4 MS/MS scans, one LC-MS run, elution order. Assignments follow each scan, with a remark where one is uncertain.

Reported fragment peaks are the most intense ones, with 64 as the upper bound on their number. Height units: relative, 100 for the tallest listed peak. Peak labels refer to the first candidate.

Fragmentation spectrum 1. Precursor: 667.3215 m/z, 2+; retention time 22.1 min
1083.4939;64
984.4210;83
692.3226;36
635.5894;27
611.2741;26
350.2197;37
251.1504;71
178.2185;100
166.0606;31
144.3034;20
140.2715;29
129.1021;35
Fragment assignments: 692.3226 (y5), 984.4210 (y7), 1083.4939 (y8), 251.1504 (b2), 350.2197 (b3)
Possible identities:
- IHVYEHHENR - 85%
- anything else - 15%

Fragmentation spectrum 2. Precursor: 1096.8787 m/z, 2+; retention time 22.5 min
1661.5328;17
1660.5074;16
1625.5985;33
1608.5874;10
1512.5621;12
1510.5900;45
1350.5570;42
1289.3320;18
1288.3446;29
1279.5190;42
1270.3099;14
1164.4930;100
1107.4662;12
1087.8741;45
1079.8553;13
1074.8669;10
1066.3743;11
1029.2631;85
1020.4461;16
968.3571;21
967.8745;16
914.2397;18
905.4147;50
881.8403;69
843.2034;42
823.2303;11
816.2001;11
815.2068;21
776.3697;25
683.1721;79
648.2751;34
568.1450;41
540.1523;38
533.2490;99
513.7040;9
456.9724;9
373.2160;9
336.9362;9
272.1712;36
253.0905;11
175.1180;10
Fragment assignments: 175.1180 (y1), 272.1712 (y2), 373.2160 (y3), 533.2490 (y4), 648.2751 (y5), 776.3697 (y6), 905.4147 (y7), 1020.4461 (y8), 1107.4662 (y9), 1164.4930 (y10), 1279.5190 (y11), 1350.5570 (y12), 1510.5900 (y13), 881.8403 (y15^2), 568.1450 (b5), 683.1721 (b6), 843.2034 (b7), 914.2397 (b8), 1029.2631 (b9), 1288.3446 (b12), 1660.5074 (b15), 1608.5874 (y14-17), 540.1523 (a5), 815.2068 (a7), 1087.8741 (parent-18^2), 253.0905 (int(DH))
Possible identities:
- C[Pyro-carbamidomethyl]DGDHDC[Carbamidomethyl]ADGSDEKDC[Carbamidomethyl]TPR - 75%
- anything else - 25%

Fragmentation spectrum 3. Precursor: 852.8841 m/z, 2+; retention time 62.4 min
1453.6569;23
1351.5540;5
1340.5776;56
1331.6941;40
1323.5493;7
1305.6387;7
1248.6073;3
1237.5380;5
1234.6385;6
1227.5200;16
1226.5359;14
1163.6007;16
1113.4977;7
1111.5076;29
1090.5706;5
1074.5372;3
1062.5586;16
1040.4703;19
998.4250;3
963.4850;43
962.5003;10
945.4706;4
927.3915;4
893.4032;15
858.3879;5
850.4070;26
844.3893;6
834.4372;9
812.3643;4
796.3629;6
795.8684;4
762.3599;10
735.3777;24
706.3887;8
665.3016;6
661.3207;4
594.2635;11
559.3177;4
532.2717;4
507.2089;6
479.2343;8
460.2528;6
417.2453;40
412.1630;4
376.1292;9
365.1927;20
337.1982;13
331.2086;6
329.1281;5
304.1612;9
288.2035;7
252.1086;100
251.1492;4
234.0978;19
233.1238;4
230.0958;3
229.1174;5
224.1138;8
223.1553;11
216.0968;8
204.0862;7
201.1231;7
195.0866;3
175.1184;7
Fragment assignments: 288.2035 (y2), 417.2453 (y3), 532.2717 (y4), 661.3207 (y5), 762.3599 (y6), 893.4032 (y7), 1040.4703 (y8), 1111.5076 (y9), 1226.5359 (y10), 1340.5776 (y11), 1453.6569 (y12), 795.8684 (y13^2), 252.1086 (b3), 365.1927 (b4), 479.2343 (b5), 594.2635 (b6), 665.3016 (b7), 812.3643 (b8), 1323.5493 (y11-17), 234.0978 (b3-18), 224.1138 (a3), 337.1982 (a4), 195.0866 (int(GH)), 223.1553 (int(HI-28)), 251.1492 (int(HI)), 796.3629 (y13^2 13C)
Possible identities:
- GGHINDAFMTEDERL - 99%

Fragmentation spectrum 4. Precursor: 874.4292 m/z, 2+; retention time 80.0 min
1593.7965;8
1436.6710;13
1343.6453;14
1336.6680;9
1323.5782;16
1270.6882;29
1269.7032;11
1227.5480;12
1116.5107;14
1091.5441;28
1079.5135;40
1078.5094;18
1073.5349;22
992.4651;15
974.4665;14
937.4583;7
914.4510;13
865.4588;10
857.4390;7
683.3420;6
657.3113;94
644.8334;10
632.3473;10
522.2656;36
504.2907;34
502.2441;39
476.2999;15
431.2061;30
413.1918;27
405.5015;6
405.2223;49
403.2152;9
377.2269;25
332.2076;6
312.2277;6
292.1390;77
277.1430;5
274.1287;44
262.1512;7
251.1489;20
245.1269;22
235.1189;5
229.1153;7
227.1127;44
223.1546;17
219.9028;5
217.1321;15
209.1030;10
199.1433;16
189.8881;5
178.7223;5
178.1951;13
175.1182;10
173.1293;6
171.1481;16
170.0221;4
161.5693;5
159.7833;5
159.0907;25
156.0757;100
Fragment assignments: 156.0757 (y1), 227.1127 (y2), 413.1918 (y3), 657.3113 (y5), 857.4390 (y7), 914.4510 (y8), 1116.5107 (y10), 1343.6453 (y12), 1593.7965 (y14), 292.1390 (b3), 405.2223 (b4), 504.2907 (b5), 632.3473 (b6), 992.4651 (b10), 1091.5441 (b11), 209.1030 (y2-18), 1227.5480 (y11-17), 274.1287 (b3-18), 974.4665 (b10-18), 1073.5349 (b11-18), 377.2269 (a4), 217.1321 (int(PF-28)), 223.1546 (int(HL-28)), 235.1189 (int(PH)), 245.1269 (int(PF)), 251.1489 (int(HL)), 431.2061 (int(PFW)), 502.2441 (int(PFWA)), 159.0907 (immonium W)
Possible identities:
- GPHLVQSDGTVPFWAH - 99%

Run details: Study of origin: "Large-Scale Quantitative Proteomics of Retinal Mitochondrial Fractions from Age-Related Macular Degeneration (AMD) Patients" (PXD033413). The sample was sourced from Homo sapiens. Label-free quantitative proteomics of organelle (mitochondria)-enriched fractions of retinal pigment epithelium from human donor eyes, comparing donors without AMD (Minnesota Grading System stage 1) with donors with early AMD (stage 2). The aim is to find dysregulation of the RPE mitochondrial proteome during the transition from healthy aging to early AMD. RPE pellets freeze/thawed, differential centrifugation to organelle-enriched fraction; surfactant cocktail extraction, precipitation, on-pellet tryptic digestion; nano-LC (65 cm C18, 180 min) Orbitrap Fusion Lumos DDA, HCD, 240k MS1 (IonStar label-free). Sample conditions: material: retinal pigment epithelium, organelle-enriched fraction; clinical group: early AMD (Minnesota Grading System stage 2). The sample was digested using trypsin. Measurements were performed with Orbitrap Fusion Lumos as the instrument.